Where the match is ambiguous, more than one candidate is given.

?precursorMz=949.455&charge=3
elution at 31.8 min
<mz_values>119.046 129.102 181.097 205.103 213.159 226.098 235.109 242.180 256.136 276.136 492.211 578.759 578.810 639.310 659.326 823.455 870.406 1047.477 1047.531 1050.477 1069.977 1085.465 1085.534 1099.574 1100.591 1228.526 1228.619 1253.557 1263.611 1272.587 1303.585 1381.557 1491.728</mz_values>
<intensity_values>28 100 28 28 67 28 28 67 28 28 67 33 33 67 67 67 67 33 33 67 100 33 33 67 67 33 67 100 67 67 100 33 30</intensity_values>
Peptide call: IKVDYC(cam)GIC(cam)GSDLHEYLDGPIFFK
Match probability: 0.60
Other candidates: n/a
Neutral mass: 2845.343 Da
Fragment ions: 129.102 y1-18 | 1069.977 b18^2 | 1099.574 y9 | 1228.619 y10 | 1253.557 b11

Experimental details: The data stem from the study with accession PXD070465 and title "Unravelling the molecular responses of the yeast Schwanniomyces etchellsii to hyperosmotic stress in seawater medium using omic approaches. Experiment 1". Digestion enzyme: trypsin. The instrument was TripleTOF 6600+.